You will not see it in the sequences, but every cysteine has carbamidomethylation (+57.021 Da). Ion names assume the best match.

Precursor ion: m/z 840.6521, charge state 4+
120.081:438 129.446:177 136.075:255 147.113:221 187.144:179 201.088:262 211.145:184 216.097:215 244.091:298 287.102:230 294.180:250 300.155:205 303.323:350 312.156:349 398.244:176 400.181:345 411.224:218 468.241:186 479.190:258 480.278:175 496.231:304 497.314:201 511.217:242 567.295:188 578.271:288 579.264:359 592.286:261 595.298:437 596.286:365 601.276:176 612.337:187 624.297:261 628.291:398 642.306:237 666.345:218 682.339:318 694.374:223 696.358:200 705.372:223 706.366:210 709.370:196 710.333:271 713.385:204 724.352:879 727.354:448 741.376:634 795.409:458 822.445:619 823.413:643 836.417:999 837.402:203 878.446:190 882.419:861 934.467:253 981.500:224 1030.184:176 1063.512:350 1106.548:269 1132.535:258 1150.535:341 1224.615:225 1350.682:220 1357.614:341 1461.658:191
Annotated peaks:
m/z 147.11: y1
m/z 294.18: y2
m/z 666.35: y6
m/z 882.42: y8
m/z 981.50: y9
m/z 1357.61: y13
m/z 211.15: b2
m/z 934.47: b9
m/z 1063.51: b10
m/z 1150.54: b11
m/z 1132.54: b11-H2O
m/z 244.09: int. GGE
m/z 300.16: int. AVE
m/z 312.16: int. PVD
m/z 411.22: int. PVDV
m/z 120.08: immonium F
m/z 136.08: immonium Y
Peptide call: IPAVEYFGGESPVDVQSQVDSSSVSEDSAVFK (90%)
Molecular formula: C147H223N35O55 | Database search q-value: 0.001

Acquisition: The sample was digested using trypsin. Method used for fragmentation: HCD.